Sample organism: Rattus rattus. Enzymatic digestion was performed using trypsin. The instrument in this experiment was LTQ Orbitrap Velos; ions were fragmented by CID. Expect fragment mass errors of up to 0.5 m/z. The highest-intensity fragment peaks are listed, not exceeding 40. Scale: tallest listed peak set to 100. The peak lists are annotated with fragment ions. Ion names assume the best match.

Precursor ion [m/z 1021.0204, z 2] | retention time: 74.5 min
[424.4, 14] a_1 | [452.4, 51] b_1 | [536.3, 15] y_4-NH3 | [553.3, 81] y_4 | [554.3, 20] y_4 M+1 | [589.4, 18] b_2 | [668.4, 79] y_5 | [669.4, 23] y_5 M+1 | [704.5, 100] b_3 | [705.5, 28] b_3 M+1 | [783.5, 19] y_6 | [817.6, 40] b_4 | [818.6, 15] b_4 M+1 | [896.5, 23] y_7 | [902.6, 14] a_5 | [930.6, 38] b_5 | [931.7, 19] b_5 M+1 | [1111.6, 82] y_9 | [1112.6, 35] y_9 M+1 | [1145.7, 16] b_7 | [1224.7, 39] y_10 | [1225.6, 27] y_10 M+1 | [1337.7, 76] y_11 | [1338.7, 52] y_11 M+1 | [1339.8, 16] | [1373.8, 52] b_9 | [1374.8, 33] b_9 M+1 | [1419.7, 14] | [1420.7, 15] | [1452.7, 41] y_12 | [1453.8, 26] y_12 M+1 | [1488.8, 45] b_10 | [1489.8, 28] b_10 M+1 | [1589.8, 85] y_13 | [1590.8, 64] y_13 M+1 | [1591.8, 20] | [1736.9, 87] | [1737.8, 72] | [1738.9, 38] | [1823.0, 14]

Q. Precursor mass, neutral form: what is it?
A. That works out to 2040.026 Da: (m/z − 1.00728) × 2.

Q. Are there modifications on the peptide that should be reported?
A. Yes, it is modified: an iTRAQ 8-plex tag on the N-terminus.

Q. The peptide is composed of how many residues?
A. A total of 14 residues.

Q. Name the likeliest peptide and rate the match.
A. (itraq8)-FHDLLSQLDDQYSR
How sure: very high
Also possible: none found

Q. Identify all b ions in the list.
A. b1, b2, b3, b4, b5, b7, b9 and b10.